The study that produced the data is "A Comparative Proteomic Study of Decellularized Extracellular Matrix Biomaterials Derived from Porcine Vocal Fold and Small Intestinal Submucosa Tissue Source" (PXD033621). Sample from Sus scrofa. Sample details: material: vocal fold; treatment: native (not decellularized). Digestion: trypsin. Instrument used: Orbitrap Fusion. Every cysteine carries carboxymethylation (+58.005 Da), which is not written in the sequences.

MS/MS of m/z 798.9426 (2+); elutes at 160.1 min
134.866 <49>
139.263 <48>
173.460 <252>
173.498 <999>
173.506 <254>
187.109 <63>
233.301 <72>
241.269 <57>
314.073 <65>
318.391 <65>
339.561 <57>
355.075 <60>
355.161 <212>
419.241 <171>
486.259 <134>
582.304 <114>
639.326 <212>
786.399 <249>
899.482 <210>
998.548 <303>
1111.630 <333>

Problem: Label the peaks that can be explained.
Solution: 1111.630 y9; 998.548 y8; 786.399 y6; 355.161 b4-H2O; 639.326 y5; 899.482 y7; 419.241 y3; 486.259 b5; 582.304 y4; 187.109 a2

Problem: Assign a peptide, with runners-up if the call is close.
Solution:
1) DVSAIIVLFGYPFR (prob. 99%)

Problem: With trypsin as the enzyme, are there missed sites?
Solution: None present.

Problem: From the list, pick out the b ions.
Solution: b5.